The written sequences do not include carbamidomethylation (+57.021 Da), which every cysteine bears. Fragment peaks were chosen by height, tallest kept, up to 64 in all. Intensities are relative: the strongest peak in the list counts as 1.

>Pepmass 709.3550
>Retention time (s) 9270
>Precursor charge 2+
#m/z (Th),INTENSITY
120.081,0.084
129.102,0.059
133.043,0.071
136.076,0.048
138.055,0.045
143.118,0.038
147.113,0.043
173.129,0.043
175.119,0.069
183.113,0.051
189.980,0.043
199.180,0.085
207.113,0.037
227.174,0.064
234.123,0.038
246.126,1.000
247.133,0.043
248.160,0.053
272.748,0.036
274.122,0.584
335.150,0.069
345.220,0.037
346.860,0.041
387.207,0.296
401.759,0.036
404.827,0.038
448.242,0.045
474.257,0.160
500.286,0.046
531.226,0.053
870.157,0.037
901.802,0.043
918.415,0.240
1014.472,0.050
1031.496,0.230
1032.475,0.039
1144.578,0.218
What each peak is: 246.126: a2, 274.122: b2, 387.207: b3, 918.415: y7, 1031.496: y8, 1144.578: y9, 199.180: IL-CO internal, 133.043: a1, 175.119: y1, 335.150: y2, 227.174: IL internal, 1014.472: y8-NH3, 500.286: b4, 448.242: y3
Call: CILLNNNQLCR
ID confidence: 99%
Alternative assignments: nothing close
PTMs: only the fixed ones; Molecular formula: C57H100N20O18S2; Calculated mass: 1416.6966 Da; Error: -0.8 ppm; Intensity explained: 73%; Cleavages seen: 6 of 10; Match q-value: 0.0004; Source protein: U2A'/phosphoprotein 32 family A C-terminal domain-containing protein (TRIADDRAFT_28604, B3S3U5); Neutral mass: 1416.695 Da; Order not fixed by the main ion series: C1-I2, N5-Q8

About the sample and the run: Derived from Trichoplax sp. H2. The enzyme used for digestion was trypsin. Acquisition: HCD on Q Exactive.